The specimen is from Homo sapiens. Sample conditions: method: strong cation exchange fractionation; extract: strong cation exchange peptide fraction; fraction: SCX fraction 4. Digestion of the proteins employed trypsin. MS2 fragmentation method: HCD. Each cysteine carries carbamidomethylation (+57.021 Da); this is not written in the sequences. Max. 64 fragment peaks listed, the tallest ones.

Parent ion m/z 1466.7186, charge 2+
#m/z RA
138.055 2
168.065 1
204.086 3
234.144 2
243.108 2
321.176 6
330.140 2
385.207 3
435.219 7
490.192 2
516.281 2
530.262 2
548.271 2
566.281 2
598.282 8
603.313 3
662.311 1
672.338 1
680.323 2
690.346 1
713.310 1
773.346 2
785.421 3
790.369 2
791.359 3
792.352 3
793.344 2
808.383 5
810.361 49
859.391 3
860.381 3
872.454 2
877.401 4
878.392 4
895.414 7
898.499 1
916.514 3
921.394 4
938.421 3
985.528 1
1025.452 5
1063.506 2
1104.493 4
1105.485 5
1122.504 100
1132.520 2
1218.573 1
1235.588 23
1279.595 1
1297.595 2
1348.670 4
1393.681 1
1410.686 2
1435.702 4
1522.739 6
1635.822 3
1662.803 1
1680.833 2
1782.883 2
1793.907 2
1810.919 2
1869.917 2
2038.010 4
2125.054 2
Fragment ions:
y10+ 1122.504
y7+ 810.361
y11+ 1235.588
y5+ 598.282
b8+ 895.414
y4+ 435.219
y3+ 321.176
y14+ 1522.739
b7+ 808.383
y10-NH3+ 1105.485
y9+ 1025.452
b8-H2O+ 877.401
y19+ 2038.010
y8-NH3+ 921.394
y13+ 1435.702
b8-NH3+ 878.392
y12+ 1348.670
y10-H2O+ 1104.493
b4-H2O+ 385.207
y15+ 1635.822
y8+ 938.421
y7-H2O+ 792.352
PASFLS internal 603.313
b7-NH3+ 791.359
b5-H2O+ 548.271
b6+ 680.323
y16+ 1782.883
b10+ 1063.506
b17+ 1810.919
b17-NH3+ 1793.907
y2+ 234.144
b12+ 1297.595
NQ internal 243.108
NQS internal 330.140
b7-H2O+ 790.369
b13+ 1410.686
PDYN internal 490.192
y17+ 1869.917
b11-H2O+ 1132.520
y20+ 2125.054
PASFL internal 516.281
b5+ 566.281
b6-H2O+ 662.311
b12-H2O+ 1279.595
y6+ 713.310
Best candidate: VTTTYNQSPASFLSSILPSQPDYNSSK
Confidence in the match: secure, 99%
Modifications: none; Elemental formula: C129H198N32O46; Theoretical neutral mass: 2931.4138 Da; Intensity explained: 89%; Cleavages seen: 20 of 26; Species: Homo sapiens; Stretches of unproven order: V1-Y5, P9-A10, S26-K27